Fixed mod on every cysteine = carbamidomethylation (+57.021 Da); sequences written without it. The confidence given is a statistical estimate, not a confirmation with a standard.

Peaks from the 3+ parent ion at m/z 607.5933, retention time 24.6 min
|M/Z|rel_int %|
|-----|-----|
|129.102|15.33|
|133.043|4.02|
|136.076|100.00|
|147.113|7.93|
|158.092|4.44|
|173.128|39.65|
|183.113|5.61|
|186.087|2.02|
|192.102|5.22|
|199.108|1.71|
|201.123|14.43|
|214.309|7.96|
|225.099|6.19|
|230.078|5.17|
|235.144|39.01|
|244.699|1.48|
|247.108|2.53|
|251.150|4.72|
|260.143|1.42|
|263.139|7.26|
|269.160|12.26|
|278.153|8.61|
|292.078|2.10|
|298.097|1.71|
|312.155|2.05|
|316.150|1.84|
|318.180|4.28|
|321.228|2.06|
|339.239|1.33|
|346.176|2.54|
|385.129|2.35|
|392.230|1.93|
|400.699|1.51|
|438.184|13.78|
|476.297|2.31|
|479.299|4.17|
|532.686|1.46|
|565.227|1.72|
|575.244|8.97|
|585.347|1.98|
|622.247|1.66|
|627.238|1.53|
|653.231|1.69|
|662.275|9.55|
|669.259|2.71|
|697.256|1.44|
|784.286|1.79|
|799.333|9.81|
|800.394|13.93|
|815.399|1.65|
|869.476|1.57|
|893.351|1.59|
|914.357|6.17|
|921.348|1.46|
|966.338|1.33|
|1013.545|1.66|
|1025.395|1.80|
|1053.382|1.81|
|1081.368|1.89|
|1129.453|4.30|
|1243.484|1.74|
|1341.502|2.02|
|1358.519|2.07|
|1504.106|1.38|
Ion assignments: 147.113 y1 +K; 278.153 y2 +M; 438.184 y3 +C; 575.244 y4 +H; 662.275 y5 +S; 799.333 y6 +H; 914.357 y7 +D; 1129.453 y9 +SQ; 565.227 y9++; 1243.484 y10 +N; 622.247 y10++; 1358.519 y11 +D; 263.139 b2 +VY; 129.102 y1-H2O; 260.143 y2-H2O; 1025.395 y8-NH3; 1341.502 y11-NH3; 346.176 b3-H2O; 235.144 a2; 173.128 int. TV-CO; 183.113 int. TV-H2O; 201.123 int. TV; 225.099 int. HS; 230.078 int. DN; 292.078 int. CM; 298.097 int. HC; 316.150 int. TVD; 385.129 int. SHC; 133.043 immonium C(cam); 136.076 immonium Y
Proposed peptide: VYTVDNSQDHSHCMK (99%)
Modified residues: only the fixed ones
Formula: C74H113N23O27S2
Precursor error: -2.0 ppm
Bond coverage: 11 of 14
Protein match: 1,3-beta-glucanosyltransferase GAS5 (GAS5, Q08193)
Protein positions: 88-102
Taxon: Saccharomyces cerevisiae
Measured neutral mass: 1819.758 Da
Order not fixed by the main ion series: V1-Y2, T3-V4, S7-Q8

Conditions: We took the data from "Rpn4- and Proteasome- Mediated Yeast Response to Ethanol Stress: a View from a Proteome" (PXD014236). The sample was taken from Saccharomyces cerevisiae. Baker's yeast strains (wild type, RPN4 deletion, and reduced-proteasome PRE1 promoter mutant) were exposed briefly to ethanol. The proteomes were compared to see how the ubiquitin-proteasome system and Rpn4 shape the ethanol stress response. Recorded for this sample: medium: YPD. The digesting enzyme was trypsin. The instrument was Q Exactive HF.